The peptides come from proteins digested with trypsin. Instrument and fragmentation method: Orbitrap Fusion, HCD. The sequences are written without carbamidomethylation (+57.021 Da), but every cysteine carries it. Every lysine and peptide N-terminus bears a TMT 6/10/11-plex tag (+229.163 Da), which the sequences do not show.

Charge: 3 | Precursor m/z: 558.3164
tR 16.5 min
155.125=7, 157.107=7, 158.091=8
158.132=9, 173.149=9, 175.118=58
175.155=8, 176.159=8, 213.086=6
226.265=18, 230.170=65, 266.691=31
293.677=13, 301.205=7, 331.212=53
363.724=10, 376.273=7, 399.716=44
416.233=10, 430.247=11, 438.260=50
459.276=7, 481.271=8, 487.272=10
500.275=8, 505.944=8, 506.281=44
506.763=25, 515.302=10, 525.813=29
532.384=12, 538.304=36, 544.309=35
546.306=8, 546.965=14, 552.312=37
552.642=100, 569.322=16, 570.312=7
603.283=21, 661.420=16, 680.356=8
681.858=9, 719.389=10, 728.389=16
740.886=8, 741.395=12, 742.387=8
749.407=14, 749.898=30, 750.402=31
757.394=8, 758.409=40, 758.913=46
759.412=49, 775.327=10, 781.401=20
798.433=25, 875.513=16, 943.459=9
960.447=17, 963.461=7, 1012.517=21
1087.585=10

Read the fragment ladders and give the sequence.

Neutral precursor mass: 1671.927 Da, from m/z 558.3164 at charge 3+.

y series, C-terminal residue first, counted from water plus a proton (19.018):
y1 175.118: +156.100 = R
y2 532.384: +357.266 = K(+229.16)
y3 661.420: +129.036 = E
y5 875.513: +214.093 = perhaps D + V (order unknown)
y7 1087.585: +212.072 = perhaps D + P (order unknown)
Delta mass, final y ion to intact peptide (MH+): 585.35 = a stretch that the mass alone does not identify

b ladder, starting at 1.007 for a proton, read from the N-terminus:
b1 301.205: +300.198 = A with the terminal +229.16
b2 430.247: +129.042 = E
b 798.433: +368.186 = a stretch that the mass alone does not identify
b 1012.517: +214.084 = perhaps D + V (order unknown)
Interval from the last b ion to the full peptide (MH+ less H2O): 642.41 = a stretch that the mass alone does not identify

b 430.247 plus y 1087.585 differs from the neutral mass plus two protons by 156.11 = R

So far the sequence reads AER<gap 212.072><gap 214.084>EKR, with masses in place of the unread parts.

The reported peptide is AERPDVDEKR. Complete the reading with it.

PD accounts for the 212.072 gap (calc. 212.080).
VD accounts for the 214.084 gap (calc. 214.095).
The peptide's calculated mass is 1671.931 Da.

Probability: 99%
Peak labels: 175.12 y1 | 532.38 y2 | 266.69 y2++ | 661.42 y3 | 331.21 y3++ | 875.51 y5 | 438.26 y5++ | 1087.59 y7 | 544.31 y7++ | 301.21 b1 | 430.25 b2 | 293.68 b3++ | 798.43 b5 | 399.72 b5++ | 1012.52 b7 | 506.76 b7++ | 157.11 y1-H2O | 158.09 y1-NH3 | 759.41 y4-NH3 | 569.32 b3-NH3 | 781.40 b5-NH3 | 741.40 b9-NH3++ | 552.31 precursor-H2O+++ | 552.64 precursor-NH3+++ | 213.09 internal PD | 230.17 tag ion